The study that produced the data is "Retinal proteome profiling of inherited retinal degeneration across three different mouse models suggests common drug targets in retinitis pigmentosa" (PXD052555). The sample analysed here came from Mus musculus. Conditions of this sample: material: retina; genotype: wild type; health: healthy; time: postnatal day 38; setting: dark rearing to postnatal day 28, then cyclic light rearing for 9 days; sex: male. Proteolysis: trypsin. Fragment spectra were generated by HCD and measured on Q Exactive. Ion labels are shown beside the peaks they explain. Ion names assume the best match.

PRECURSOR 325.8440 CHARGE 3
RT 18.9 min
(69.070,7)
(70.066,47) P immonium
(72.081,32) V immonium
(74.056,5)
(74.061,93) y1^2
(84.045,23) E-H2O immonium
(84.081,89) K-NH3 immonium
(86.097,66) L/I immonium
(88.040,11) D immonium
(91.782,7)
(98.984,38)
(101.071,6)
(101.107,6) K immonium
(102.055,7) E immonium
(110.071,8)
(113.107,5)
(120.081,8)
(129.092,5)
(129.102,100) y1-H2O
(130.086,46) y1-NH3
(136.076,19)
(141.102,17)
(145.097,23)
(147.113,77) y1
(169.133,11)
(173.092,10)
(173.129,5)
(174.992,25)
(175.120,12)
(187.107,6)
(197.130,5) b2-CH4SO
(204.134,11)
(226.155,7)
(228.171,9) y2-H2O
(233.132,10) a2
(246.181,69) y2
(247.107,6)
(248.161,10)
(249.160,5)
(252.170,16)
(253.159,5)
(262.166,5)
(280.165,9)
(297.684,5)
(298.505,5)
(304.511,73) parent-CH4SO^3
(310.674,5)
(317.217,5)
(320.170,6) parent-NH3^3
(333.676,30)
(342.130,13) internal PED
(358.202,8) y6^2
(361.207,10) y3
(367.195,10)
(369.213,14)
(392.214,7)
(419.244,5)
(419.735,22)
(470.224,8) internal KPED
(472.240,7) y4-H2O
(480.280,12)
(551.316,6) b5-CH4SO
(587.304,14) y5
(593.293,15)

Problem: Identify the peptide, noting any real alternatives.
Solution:
1) M(+15.99)IKPEDVK [almost certain, 98%]

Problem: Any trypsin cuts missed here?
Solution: It has none.